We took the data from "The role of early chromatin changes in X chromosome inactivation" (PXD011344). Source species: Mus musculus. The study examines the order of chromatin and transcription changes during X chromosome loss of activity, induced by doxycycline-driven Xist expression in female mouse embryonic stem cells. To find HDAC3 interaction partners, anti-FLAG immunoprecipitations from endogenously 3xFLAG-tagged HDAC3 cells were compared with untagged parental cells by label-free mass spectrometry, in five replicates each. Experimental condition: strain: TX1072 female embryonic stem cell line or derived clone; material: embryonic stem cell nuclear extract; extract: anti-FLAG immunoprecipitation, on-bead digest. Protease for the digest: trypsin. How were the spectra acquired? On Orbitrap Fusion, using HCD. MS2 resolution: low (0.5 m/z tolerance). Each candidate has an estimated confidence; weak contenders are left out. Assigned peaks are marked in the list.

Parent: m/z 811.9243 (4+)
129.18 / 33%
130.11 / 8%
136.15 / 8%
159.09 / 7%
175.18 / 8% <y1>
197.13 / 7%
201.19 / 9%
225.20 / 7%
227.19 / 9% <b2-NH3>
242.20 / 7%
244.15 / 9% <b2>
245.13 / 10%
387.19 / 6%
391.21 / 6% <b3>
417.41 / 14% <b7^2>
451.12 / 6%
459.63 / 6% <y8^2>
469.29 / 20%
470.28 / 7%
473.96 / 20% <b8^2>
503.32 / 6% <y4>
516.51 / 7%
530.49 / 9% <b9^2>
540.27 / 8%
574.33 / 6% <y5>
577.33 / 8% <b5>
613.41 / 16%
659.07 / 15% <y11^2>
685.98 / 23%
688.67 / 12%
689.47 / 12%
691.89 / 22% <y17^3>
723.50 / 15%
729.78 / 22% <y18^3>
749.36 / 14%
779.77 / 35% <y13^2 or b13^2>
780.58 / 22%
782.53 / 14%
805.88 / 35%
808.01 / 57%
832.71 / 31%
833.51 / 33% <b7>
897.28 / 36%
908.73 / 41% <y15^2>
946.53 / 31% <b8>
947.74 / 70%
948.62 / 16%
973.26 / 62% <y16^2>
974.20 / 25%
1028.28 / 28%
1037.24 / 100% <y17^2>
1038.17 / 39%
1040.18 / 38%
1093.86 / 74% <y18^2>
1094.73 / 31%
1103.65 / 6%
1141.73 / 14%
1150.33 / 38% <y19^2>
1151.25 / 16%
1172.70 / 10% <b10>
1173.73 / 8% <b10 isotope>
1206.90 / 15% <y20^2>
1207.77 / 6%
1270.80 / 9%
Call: KDFADQQLLIQEEEIKRLEETNASIQR 99%
Elemental formula: C139H230N40O49
Mass error: -1.7 ppm
Backbone bonds with an ion: 14 of 26
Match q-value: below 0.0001
Protein: Pericentrin (Pcnt, P48725)
Position in protein: 1327-1353
Precursor neutral mass: 3243.668 Da
Stretches of unproven order: K1-D2, A4-D5, E13-K16, R17-E19, E20-N22, S24-Q26